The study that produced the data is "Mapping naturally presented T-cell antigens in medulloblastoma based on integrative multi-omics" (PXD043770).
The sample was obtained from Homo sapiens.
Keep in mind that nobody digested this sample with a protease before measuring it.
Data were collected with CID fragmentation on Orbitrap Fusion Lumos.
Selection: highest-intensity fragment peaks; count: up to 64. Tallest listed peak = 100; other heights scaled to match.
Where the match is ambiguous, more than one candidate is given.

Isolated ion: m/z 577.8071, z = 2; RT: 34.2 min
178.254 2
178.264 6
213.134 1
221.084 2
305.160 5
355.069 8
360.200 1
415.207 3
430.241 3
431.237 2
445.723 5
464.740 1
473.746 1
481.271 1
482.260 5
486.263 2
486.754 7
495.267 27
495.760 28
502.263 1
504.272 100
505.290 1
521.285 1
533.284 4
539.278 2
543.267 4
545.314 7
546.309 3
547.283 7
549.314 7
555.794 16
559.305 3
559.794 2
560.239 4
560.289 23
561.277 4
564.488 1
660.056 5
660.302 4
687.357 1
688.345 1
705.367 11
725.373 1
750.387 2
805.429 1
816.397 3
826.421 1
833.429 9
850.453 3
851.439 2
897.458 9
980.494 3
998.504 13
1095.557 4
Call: RTATFQQRF
Assignment confidence: secure
Modifications: none; Error: +0.4 ppm; Protein match: Polymerase delta-interacting protein 3 (POLDIP3, Q9BY77); Location: 46-54; Taxon: Homo sapiens; Measured neutral mass: 1153.600 Da
Annotation: 725.373 [y5] | 826.421 [y6] | 897.458 [y7] | 998.504 [y8] | 430.241 [b4] | 705.367 [b6] | 833.429 [b7] | 495.267 [b8 2+] | 305.160 [y2-NH3] | 561.277 [y4-NH3] | 980.494 [y8-H2O] | 687.357 [b6-H2O] | 688.345 [b6-NH3] | 816.397 [b7-NH3] | 486.263 [b8-H2O 2+] | 486.754 [b8-NH3 2+] | 805.429 [a7]